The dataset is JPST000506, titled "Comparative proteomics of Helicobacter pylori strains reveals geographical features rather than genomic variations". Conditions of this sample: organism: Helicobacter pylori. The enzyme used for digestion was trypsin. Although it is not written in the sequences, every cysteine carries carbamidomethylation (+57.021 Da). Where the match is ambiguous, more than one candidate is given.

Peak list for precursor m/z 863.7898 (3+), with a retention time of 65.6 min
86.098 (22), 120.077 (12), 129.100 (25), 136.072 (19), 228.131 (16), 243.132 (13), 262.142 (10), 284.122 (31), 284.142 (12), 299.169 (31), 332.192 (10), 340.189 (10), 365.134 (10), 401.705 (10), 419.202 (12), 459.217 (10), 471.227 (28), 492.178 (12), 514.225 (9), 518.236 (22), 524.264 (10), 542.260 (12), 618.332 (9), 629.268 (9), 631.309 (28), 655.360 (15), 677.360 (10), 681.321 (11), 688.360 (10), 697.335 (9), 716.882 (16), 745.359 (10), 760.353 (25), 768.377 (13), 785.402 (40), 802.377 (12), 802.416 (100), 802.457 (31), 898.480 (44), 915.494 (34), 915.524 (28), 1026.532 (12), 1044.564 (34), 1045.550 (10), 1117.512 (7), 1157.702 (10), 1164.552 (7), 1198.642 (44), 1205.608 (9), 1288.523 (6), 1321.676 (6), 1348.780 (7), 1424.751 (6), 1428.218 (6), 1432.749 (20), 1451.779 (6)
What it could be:
* LNAIFNEIPADYAIELPSTNAANK, 90%
Modifications: none
Chemical formula: C116H181N29O38
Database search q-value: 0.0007
Neutral mass: 2588.348 Da
Order taken from the database: L1-N2, I4-E7, P9-L16, P17-S18, T19-A21, A22-K24
Peak labels: 332.192 = y3, 618.332 = y6, 401.705 = y8^2, 228.131 = b2, 299.169 = b3, 802.416 = b7, 915.494 = b8, 129.100 = y1-H2O, 1026.532 = y10-H2O, 745.359 = y14-NH3^2, 655.360 = b6-H2O, 898.480 = b8-NH3, 284.122 = int PAD, 340.189 = int EIP, 542.260 = int PSTNAA, 631.309 = int PADYAI, 86.098 = Imm-L/I